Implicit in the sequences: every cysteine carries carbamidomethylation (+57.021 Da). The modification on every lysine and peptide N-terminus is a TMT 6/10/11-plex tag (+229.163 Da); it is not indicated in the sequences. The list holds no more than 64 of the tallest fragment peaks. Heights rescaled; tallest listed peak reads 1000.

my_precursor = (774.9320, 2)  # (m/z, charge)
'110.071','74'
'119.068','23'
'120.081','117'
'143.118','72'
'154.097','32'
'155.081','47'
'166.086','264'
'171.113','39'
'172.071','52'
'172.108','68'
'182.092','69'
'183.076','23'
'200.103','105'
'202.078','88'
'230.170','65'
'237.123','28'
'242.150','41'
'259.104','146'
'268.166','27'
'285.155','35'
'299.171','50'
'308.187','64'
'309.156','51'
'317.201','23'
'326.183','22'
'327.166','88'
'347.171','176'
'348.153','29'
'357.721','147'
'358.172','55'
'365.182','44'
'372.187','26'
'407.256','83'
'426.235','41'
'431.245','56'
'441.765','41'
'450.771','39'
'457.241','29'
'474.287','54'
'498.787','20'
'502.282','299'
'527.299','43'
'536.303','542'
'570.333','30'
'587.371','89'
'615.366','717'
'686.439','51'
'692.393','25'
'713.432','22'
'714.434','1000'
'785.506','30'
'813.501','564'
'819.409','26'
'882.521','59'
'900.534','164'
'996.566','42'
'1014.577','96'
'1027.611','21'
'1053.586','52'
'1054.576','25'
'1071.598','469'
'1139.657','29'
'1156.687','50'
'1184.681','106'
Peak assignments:
166.09	y1
237.12	y2
365.18	y3
317.20	b1
431.25	b2
502.28	b3
615.37	b4
714.43	b5
813.50	b6
900.53	b7
1014.58	b8
1071.60	b9
1184.68	b10
347.17	y3-H2O
348.15	y3-NH3
882.52	b7-H2O
996.57	b8-H2O
1053.59	b9-H2O
1054.58	b9-NH3
474.29	a3
587.37	a4
686.44	a5
785.51	a6
1156.69	a10
143.12	int(GI-CO)
171.11	int(GI)
172.07	int(NG)
172.11	int(QA-CO)
200.10	int(QA)
242.15	int(IQ)
259.10	int(SNG)
285.16	int(NGI)
299.17	int(NAI)
358.17	int(VSNG)
372.19	int(SNGI)
120.08	immonium F
230.17	whole tag
Match: SNAIVVSNGIQAF
How sure: confident
Modifications: only the fixed ones; Monoisotopic mass: 1547.8510 Da; Explained intensity: 75%; Measured neutral mass: 1547.849 Da; Order taken from the database: none

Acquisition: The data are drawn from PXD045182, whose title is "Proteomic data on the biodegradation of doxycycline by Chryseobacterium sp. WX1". Organism of origin: Chryseobacterium sp. P567. Recorded for this sample: strain: WX1; material: cells; time: 24 h; medium: doxycycline degradation medium. The proteins were cleaved with trypsin. How were the spectra acquired? On Orbitrap Exploris 480, using HCD.